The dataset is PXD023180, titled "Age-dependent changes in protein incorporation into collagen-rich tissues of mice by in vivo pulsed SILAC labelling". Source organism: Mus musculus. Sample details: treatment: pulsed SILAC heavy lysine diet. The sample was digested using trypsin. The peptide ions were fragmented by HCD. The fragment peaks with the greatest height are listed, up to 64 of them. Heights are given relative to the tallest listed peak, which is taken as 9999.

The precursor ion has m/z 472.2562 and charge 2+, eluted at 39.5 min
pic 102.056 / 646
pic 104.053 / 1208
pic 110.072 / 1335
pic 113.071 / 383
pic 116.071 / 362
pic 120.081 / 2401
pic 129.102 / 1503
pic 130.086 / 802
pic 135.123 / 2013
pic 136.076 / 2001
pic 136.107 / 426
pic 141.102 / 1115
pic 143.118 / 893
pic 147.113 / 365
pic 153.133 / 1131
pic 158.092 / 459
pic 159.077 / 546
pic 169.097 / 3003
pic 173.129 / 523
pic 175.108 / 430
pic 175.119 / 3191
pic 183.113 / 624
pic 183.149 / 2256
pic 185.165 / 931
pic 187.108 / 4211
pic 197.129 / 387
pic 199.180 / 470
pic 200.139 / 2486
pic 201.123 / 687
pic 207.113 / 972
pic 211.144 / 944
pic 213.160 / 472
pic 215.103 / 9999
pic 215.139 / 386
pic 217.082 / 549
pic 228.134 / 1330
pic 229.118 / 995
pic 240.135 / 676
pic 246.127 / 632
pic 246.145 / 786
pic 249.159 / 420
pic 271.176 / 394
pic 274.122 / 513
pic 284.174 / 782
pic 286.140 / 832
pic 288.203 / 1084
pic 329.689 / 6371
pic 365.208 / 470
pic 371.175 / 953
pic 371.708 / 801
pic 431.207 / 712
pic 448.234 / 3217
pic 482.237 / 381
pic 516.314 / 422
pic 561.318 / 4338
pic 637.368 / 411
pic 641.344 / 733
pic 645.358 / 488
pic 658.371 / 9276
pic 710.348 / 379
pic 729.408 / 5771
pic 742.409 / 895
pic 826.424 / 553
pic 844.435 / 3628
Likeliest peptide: VDAPLC[+57.0215]LR - 99%
Modified residues: carbamidomethylation on C6
Theoretical neutral mass: 942.4957 Da
Precursor mass error: +2.3 ppm
Explained intensity: 66%
Bonds covered: 7 of 7
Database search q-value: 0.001
From protein: Fibromodulin (Fmod, P50608)
Location: 362-369
Neutral mass: 942.498 Da
Termini: one end was not made by the enzyme
Fragment matches: 141.102 internal AP-CO, 158.092 y1-NH3, 169.097 internal AP, 175.119 y1, 183.149 internal PL-CO, 187.108 a2, 211.144 internal PL, 215.103 b2, 246.127 internal LC[+57.0215]-CO, 271.176 y2-NH3, 274.122 internal LC[+57.0215], 286.140 b3, 288.203 y2, 329.689 y5²⁺, 365.208 y6²⁺, 371.175 internal PLC[+57.0215], 431.207 y3-NH3, 448.234 y3, 561.318 y4, 641.344 y5-NH3, 658.371 y5, 729.408 y6, 826.424 y7-H2O, 844.435 y7